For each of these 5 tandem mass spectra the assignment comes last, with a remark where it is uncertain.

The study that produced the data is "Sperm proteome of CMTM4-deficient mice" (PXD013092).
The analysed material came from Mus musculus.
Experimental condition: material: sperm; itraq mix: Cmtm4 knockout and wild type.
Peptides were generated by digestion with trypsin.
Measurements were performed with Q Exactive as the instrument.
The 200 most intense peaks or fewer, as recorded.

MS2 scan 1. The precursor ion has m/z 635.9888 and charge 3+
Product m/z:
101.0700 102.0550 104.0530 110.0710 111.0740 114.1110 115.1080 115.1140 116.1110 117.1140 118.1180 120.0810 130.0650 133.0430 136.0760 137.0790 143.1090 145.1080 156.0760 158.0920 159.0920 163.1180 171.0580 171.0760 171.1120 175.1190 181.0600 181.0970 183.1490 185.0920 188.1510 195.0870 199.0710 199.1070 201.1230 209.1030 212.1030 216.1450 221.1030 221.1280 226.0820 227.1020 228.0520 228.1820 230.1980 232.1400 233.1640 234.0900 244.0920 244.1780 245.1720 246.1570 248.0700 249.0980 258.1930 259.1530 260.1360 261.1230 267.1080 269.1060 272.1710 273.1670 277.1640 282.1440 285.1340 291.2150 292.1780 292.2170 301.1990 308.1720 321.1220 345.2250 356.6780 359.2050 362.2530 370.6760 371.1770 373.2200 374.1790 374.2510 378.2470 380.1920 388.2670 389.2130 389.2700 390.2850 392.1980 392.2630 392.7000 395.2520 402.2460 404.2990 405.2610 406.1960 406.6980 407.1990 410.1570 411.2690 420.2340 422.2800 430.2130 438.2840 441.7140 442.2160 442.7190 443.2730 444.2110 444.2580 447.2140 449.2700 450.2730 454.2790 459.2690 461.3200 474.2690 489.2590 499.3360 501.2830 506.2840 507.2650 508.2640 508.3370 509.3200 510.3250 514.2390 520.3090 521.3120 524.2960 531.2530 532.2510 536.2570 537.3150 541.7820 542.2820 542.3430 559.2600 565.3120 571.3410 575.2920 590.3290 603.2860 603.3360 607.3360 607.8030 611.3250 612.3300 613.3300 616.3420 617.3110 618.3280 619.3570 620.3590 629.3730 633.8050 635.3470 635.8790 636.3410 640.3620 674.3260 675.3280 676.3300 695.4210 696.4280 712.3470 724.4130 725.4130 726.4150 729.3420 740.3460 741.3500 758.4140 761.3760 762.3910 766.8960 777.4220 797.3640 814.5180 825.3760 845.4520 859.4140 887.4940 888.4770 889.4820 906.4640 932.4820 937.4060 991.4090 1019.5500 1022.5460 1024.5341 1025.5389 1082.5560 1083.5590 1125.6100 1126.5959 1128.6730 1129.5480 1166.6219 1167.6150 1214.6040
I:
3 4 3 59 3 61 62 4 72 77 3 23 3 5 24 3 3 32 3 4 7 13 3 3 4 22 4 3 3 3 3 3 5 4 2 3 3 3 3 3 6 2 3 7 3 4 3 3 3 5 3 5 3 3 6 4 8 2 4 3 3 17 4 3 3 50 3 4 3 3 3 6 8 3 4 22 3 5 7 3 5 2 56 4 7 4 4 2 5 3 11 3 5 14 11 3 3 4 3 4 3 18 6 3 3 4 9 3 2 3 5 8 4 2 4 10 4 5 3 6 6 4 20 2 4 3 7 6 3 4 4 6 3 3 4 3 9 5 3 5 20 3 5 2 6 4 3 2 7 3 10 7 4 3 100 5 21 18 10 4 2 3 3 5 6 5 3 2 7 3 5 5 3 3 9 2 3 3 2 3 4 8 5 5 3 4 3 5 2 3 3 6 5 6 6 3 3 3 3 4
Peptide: (itraq4)-NN(deam)GTAHFLEHMAFK(itraq4) (0.65); alternatively (itraq4)-N(deam)NGTAHFLEHMAFK(itraq4) (0.35)
Localization is not certain.
Neutral mass: 1904.945 Da
What each peak is under the best match: reporter ion = 117.1140; reporter ion = 116.1110; reporter ion = 115.1080; reporter ion = 114.1110; immonium H = 110.0710; y1 = 291.2150; whole tag = 145.1080; immonium F = 120.0810; b6 2+ = 370.6760; y3 = 509.3200; b5 = 603.2860; y4 = 640.3620; y2 = 438.2840; y5 = 777.4220; b7 2+ = 444.2110; b2 = 374.1790; b6 = 740.3460; y7 = 1019.5500; y6 = 906.4640; a6 = 712.3470; reporter ion = 115.1140; immonium E = 102.0550; b4-H2O = 514.2390; b1 = 259.1530; y5 2+ = 389.2130; b4 = 532.2510; y1 isotope = 292.2170; immonium H isotope = 111.0740; b6 2+ isotope = 371.1770; a5 = 575.2920; y12 2+ = 766.8960; y8 = 1166.6219; b9 = 1129.5480; y8 isotope = 1167.6150; b10 2+ = 633.8050; immonium M = 104.0530; reporter ion isotope = 118.1180; b6 isotope = 741.3500; internal-LEH = 380.1920; y3 isotope = 510.3250

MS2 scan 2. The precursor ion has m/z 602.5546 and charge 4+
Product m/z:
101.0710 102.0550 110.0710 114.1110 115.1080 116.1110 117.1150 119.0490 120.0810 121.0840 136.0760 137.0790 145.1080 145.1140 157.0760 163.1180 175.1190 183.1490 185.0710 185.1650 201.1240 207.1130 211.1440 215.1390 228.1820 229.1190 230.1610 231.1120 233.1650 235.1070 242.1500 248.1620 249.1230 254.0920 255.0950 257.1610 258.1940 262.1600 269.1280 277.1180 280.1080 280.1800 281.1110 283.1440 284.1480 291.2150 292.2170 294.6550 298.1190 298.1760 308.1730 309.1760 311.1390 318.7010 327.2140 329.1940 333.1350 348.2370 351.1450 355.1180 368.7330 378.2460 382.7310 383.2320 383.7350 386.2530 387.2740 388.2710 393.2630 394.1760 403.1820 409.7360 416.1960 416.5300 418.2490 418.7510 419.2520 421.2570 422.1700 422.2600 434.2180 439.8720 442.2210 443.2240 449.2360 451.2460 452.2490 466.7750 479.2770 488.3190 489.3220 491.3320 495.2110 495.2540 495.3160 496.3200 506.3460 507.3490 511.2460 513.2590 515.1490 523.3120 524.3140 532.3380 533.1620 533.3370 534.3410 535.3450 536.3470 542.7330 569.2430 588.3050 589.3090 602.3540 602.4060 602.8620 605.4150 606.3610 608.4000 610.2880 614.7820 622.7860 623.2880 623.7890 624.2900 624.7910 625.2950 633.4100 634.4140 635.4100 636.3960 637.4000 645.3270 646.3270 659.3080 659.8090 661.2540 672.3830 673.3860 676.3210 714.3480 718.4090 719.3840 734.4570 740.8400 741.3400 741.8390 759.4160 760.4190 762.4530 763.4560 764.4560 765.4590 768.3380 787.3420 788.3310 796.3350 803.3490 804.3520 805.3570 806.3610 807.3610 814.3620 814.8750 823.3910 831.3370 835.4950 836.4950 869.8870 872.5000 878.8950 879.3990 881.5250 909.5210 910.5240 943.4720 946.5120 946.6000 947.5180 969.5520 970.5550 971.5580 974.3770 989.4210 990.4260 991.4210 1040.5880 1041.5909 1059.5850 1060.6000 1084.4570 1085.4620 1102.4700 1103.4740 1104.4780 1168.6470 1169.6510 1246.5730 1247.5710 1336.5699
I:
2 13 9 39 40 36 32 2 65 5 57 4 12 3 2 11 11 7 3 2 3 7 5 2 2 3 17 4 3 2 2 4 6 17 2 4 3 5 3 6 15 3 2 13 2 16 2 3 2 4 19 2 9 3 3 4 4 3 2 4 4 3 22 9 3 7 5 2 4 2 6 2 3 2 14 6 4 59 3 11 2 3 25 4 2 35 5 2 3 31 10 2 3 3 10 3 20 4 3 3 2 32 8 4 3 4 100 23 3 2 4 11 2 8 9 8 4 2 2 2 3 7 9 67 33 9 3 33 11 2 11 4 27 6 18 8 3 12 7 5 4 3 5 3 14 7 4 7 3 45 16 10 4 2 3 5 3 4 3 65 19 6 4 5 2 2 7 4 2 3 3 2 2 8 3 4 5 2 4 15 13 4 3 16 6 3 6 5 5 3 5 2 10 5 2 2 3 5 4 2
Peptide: unknown
Neutral mass: 2406.189 Da

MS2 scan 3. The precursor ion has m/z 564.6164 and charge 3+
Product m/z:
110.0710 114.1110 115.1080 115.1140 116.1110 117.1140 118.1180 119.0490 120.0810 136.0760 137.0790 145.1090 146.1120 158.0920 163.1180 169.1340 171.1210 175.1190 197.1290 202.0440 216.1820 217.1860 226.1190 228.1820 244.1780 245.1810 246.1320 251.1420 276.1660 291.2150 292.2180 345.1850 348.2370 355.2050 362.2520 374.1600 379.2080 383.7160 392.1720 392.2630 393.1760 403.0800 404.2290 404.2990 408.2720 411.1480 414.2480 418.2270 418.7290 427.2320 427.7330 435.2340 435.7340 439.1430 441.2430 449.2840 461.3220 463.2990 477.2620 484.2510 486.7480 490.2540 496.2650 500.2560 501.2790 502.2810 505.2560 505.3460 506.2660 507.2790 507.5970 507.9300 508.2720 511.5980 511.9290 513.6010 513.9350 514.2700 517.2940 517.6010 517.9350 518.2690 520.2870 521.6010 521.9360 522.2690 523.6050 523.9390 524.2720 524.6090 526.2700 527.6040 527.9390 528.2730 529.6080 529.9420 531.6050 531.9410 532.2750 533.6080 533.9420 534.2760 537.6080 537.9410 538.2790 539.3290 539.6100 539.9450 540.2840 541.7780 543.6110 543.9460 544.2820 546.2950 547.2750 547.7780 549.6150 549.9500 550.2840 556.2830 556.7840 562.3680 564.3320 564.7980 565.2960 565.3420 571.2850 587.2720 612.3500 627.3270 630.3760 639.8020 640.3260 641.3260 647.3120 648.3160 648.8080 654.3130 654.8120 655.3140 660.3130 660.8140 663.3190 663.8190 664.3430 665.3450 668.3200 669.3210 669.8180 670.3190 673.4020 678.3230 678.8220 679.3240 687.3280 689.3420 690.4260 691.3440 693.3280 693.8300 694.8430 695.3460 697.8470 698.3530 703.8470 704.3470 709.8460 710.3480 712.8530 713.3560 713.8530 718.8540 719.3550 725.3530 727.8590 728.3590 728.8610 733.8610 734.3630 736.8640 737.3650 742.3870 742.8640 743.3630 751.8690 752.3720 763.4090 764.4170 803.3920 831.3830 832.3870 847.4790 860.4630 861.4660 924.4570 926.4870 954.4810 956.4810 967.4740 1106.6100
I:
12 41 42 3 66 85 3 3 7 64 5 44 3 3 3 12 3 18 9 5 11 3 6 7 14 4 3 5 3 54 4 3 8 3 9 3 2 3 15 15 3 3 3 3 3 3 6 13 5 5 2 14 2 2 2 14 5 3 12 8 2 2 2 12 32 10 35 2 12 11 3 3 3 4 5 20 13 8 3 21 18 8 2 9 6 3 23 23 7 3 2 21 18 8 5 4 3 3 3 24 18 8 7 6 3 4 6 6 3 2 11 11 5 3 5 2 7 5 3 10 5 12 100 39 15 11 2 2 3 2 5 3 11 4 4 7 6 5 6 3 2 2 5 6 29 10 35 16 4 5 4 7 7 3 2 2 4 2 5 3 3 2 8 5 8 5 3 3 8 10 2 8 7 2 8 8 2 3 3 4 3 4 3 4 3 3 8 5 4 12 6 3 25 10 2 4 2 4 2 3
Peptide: (itraq4)-SC(cam)LYYPVYPQTR picked at isotope +1 (0.99)
Explained intensity: 38%
Bond coverage: 10 of 11
Neutral mass: 1690.827 Da (M+1 peak)
Stretches of unproven order: S1-C2
What each peak is: reporter ion = 117.1140; reporter ion = 116.1110; immonium Y = 136.0760; whole tag = 145.1090; reporter ion = 115.1080; reporter ion = 114.1110; b3 = 505.2560; b4 = 668.3200; y4 = 501.2790; y5 = 664.3430; y7 = 860.4630; y1 = 175.1190; b4 isotope = 669.3210; b2 = 392.1720; a3 = 477.2620; b5 = 831.3830; a4 = 640.3260; y4 isotope = 502.2810; y7 isotope = 861.4660; y5 isotope = 665.3450; y6 = 763.4090; y4-NH3 = 484.2510; y5-NH3 isotope = 648.3160; b5 isotope = 832.3870; y4 2+ = 251.1420; y6 isotope = 764.4170; b4 2nd isotope = 670.3190; immonium Y isotope = 137.0790; a4 isotope = 641.3260; y5-NH3 = 647.3120; a5 = 803.3920; y1-NH3 = 158.0920; y2 = 276.1660; y3 = 404.2290; reporter ion isotope = 118.1180; b2-H2O = 374.1600; whole tag isotope = 146.1120; reporter ion = 115.1140; b2 isotope = 393.1760

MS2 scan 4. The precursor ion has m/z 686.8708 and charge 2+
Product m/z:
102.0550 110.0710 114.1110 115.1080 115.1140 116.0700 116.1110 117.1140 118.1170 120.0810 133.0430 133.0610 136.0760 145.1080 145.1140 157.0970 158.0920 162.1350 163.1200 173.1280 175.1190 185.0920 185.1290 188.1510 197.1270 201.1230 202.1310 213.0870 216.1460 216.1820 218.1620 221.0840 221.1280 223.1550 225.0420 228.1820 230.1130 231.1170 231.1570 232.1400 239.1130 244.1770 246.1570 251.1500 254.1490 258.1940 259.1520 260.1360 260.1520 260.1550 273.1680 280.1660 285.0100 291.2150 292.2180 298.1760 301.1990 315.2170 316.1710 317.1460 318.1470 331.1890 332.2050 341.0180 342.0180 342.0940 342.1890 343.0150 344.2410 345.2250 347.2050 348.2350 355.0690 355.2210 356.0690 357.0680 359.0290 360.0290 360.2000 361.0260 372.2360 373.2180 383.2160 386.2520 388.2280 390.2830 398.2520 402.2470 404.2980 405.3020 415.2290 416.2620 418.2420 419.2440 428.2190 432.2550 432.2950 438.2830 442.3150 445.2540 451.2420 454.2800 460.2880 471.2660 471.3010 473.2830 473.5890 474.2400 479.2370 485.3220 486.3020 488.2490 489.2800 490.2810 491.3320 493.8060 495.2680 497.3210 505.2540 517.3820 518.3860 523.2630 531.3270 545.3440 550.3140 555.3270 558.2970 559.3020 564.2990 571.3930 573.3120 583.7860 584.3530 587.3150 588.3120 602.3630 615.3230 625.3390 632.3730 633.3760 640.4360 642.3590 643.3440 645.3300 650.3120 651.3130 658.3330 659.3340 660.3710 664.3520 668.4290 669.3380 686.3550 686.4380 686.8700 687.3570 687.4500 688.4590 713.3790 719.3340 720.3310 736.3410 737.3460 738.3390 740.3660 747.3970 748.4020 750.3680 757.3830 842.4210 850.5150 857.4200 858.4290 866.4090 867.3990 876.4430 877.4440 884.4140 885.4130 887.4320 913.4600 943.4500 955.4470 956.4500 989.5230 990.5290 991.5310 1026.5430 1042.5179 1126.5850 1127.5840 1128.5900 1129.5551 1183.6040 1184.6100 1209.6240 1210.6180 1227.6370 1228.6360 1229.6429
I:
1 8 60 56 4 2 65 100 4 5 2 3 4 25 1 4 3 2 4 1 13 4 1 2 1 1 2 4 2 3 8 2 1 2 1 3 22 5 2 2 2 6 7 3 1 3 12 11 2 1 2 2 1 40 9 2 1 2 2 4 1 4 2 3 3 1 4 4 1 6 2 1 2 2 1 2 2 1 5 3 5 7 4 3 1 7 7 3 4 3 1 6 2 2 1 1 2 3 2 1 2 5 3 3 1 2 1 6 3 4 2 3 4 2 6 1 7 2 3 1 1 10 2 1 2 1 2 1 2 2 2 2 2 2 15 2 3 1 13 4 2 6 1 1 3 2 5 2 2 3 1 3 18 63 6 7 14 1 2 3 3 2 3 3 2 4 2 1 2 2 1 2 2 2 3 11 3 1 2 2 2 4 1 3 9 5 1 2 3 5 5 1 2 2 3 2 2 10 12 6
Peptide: (itraq4)-TTLAEYC(cam)VK(itraq4) (0.98)
Explained intensity: 40%
Bond coverage: 8 of 8
Neutral mass: 1371.727 Da
Stretches of unproven order: none
What each peak is: reporter ion = 117.1140; reporter ion = 116.1110; reporter ion = 114.1110; reporter ion = 115.1080; y1 = 291.2150; whole tag = 145.1080; y1 isotope = 292.2180; a1 = 218.1620; b1 = 246.1570; y2 = 390.2830; prec 2+ = 686.8700; b5-H2O = 642.3590; immonium Y = 136.0760; reporter ion isotope = 118.1170; reporter ion = 115.1140; b3 = 460.2880; y4 = 713.3790; y3 = 550.3140; b5 = 660.3710; b2 = 347.2050; y5 = 842.4210; b4 = 531.3270; immonium C(cam) = 133.0430; y7 = 1026.5430; a3 = 432.2950; y8 2+ = 564.2990; y6 = 913.4600; immonium E = 102.0550
Likely also present: (itraq4)-THLEDSLSLGR (2+), giving y1 = 175.1190; y2 = 232.1400; y3 = 345.2250; b2 = 383.2160; y4 = 432.2550; y5 = 545.3440; b4 = 625.3390; y6 = 632.3730; b5 = 740.3660; y7 = 747.3970; y8 = 876.4430; y9 = 989.5230; y10 = 1126.5850

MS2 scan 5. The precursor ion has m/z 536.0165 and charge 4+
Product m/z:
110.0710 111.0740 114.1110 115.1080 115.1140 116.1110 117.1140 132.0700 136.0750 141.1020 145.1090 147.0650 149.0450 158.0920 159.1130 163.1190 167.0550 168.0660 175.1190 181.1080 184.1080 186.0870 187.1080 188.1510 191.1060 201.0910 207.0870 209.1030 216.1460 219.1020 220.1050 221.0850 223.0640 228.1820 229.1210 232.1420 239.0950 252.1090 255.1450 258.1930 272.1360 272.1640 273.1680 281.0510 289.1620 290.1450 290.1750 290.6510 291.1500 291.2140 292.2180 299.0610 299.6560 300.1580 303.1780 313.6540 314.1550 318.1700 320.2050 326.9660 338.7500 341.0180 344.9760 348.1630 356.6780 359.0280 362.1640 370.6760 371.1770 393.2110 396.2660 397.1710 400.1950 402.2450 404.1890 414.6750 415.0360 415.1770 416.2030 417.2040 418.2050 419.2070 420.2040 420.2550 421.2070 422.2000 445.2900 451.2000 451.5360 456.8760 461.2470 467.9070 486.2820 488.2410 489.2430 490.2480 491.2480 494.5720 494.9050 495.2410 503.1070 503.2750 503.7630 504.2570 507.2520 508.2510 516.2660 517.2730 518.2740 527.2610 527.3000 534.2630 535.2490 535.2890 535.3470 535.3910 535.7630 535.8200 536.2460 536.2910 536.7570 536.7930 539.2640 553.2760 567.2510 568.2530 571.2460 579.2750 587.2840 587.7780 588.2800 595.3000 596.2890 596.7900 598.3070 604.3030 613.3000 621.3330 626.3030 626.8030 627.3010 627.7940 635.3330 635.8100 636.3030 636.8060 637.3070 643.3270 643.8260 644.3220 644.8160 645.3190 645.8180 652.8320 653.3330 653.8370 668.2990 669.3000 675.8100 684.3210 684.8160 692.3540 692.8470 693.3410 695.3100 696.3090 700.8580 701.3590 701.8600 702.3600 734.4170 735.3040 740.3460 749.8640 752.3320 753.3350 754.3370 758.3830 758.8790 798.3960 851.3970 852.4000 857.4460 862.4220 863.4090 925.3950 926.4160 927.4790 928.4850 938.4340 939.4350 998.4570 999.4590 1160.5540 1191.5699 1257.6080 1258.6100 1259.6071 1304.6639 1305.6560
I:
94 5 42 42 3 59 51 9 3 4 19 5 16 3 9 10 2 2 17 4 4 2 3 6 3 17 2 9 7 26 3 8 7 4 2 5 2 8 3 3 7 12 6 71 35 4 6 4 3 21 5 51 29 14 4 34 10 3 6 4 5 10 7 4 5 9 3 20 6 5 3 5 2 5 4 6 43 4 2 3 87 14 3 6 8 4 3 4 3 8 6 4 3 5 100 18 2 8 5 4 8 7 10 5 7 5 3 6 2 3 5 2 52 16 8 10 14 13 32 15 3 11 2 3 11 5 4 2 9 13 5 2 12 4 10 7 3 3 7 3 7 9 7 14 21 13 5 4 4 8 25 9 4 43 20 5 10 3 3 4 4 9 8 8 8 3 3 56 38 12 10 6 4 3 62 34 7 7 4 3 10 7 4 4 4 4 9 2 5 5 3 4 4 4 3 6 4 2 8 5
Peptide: (itraq4)-ASN(deam)AHNPPSDRDK(itraq4)ESNI (0.99)
Explained intensity: 43%
Bond coverage: 10 of 16
Neutral mass: 2140.037 Da
Stretches of unproven order: S9-D10, R11-D12, K13-I17
What each peak is: b4 = 489.2430; immonium H = 110.0710; b3 = 418.2050; reporter ion = 116.1110; y11 2+ = 701.3590; reporter ion = 117.1140; y10 2+ = 652.8320; reporter ion = 114.1110; reporter ion = 115.1080; y11 2+ isotope = 701.8600; b5 2+ = 313.6540; b6 2+ = 370.6760; y10 2+ isotope = 653.3330; whole tag = 145.1090; b4 isotope = 490.2480; b3 isotope = 419.2070; y11 2+ 2nd isotope = 702.3600; y5 = 734.4170; a5 = 598.3070; b5 2+ isotope = 314.1550; internal-PPSDRD = 668.2990; y11-H2O 2+ = 692.3540; y10-NH3 2+ = 644.3220; y11-NH3 2+ = 692.8470; y10 = 1304.6639; b12-H2O 2+ = 695.3100; b5 = 626.3030; y9 2+ = 604.3030; y7 2+ = 503.2750; y12 2+ = 758.3830; b1 = 216.1460; internal-DK(itraq4)E = 517.2730; b6 2+ isotope = 371.1770; a4 = 461.2470; a1 = 188.1510; internal-PPSD = 397.1710; y10 2+ 2nd isotope = 653.8370; immonium H isotope = 111.0740; y10 isotope = 1305.6560; internal-PSDRD = 571.2460; y11 3+ = 467.9070; y14 2+ = 862.4220; b2 = 303.1780; b6 = 740.3460; y12 2+ isotope = 758.8790; reporter ion = 115.1140; internal-PPSDRD isotope = 669.3000; y12-NH3 2+ = 749.8640; internal-PPSDR = 553.2760; b6-NH3 2+ = 362.1640; y2-NH3 = 229.1210; internal-DK(itraq4)E isotope = 518.2740; y9-H2O 2+ = 595.3000; b3-H2O = 400.1950; b4 2nd isotope = 491.2480